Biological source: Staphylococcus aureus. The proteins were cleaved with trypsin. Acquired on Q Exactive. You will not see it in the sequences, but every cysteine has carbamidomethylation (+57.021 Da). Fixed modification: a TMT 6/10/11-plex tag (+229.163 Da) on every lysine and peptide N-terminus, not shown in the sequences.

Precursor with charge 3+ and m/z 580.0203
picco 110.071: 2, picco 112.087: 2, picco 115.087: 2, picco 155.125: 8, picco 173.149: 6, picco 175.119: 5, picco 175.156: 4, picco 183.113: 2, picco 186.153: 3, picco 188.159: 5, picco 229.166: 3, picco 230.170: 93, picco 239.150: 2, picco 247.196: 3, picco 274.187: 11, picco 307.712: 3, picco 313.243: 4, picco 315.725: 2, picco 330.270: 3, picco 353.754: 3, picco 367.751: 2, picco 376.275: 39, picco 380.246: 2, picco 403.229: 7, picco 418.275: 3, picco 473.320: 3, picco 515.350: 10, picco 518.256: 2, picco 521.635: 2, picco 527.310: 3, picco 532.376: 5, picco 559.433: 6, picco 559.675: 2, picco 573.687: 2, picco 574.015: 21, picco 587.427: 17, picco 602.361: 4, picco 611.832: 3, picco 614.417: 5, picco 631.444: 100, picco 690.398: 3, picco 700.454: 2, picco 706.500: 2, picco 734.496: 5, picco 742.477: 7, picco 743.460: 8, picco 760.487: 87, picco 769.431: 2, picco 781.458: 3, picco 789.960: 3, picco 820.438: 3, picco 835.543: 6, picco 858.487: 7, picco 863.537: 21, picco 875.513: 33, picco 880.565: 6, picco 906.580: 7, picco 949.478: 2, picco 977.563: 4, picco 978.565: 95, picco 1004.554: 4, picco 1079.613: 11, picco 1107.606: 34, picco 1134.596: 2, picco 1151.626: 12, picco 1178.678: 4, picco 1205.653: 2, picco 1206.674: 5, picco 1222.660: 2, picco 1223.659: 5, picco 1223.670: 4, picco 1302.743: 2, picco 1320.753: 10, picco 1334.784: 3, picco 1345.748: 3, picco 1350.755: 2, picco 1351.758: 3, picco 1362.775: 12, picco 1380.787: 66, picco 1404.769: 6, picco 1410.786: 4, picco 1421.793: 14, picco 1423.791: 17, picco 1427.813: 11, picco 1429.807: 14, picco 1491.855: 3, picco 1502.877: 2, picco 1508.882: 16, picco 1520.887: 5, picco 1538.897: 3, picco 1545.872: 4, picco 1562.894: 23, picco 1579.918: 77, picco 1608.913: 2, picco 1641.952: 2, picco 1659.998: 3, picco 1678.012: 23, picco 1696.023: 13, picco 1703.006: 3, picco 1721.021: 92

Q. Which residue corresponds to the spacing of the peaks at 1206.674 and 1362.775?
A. A residue mass of 156.101, that of arginine (R), matches the observed gap of 156.101.

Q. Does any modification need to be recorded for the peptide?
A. No.

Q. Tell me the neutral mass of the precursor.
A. 1737.039 Da, where the mass equals 3 times (m/z − 1.00728).

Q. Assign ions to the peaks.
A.
y1 +K	376.28
y2 +R	532.38
y3 +V	631.44
y4 +E	760.49
y5 +D	875.51
y6 +E	1004.55
y7 +F	1151.63
b1 +K	587.43
b2 +F	734.50
b2^2+	367.75
b3 +E	863.54
b4 +D	978.57
b5 +E	1107.61
b6 +V	1206.67
b7 +R	1362.78
y2-NH3	515.35
y3-NH3	614.42
y3-NH3^2+	307.71
y4-H2O	742.48
y4-NH3	743.46
y5-NH3	858.49
y7-NH3	1134.60
b7-NH3	1345.75
a1	559.43
a2	706.50
a3	835.54
a5	1079.61
a6	1178.68
a7	1334.78
parent-H2O^3+	574.02
imm(R-NH3)	112.09
cleaved tag	230.17

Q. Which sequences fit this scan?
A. KFEDEVRK (high, 99%)

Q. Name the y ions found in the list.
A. y1, y2, y3, y4, y5, y6 and y7.

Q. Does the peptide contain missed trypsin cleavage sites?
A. Missed after K1 and R7; count 2.

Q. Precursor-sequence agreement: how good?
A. Expected m/z 580.0204; deviation -0.2 ppm.

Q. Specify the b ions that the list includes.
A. b1, b2, b3, b4, b5, b6 and b7.